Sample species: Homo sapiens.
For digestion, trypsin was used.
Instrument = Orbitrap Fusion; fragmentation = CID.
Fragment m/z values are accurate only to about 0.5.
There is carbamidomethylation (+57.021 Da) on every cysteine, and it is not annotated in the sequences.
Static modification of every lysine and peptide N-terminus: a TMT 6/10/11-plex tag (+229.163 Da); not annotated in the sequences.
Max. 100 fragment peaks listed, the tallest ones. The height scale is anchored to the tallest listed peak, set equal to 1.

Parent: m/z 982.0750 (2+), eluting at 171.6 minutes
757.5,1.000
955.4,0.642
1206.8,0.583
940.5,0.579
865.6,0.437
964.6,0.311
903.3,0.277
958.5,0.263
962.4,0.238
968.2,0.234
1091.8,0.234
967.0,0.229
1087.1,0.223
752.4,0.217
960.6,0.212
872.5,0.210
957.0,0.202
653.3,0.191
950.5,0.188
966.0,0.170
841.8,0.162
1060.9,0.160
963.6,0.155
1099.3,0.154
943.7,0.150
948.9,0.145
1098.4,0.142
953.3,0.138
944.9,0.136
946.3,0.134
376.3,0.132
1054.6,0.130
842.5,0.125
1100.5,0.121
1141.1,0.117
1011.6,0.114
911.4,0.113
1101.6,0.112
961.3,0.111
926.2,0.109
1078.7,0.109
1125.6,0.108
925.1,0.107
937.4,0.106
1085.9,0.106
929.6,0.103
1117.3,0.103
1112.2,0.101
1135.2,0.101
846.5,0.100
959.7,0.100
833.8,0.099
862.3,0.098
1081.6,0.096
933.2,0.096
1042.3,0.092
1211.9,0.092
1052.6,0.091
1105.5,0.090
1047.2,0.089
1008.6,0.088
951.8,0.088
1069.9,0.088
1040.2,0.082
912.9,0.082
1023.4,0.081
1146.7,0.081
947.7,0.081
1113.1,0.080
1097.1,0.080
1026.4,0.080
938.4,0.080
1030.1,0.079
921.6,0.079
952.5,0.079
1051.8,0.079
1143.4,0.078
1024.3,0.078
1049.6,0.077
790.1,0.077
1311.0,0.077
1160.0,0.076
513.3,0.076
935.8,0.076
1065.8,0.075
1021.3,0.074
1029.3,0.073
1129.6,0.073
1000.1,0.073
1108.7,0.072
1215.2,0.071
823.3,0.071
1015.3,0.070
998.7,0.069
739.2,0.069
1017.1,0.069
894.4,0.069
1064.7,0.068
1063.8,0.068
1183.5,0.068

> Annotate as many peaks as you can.
y1	376.3
y2	513.3
y4	757.5
y5	872.5
y8	1211.9
y9	1311.0
b3	653.3
b4	752.4
b5	865.6
b7	1091.8
b8	1206.8
b6-H2O	960.6
a7	1063.8

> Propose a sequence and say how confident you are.
FFEVILIDPFHK (near certain, 99%)

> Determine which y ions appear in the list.
y1, y2, y4, y5, y8 and y9.

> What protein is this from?
Large ribosomal subunit protein eL15 (RPL15, P61313), residues 129 to 140.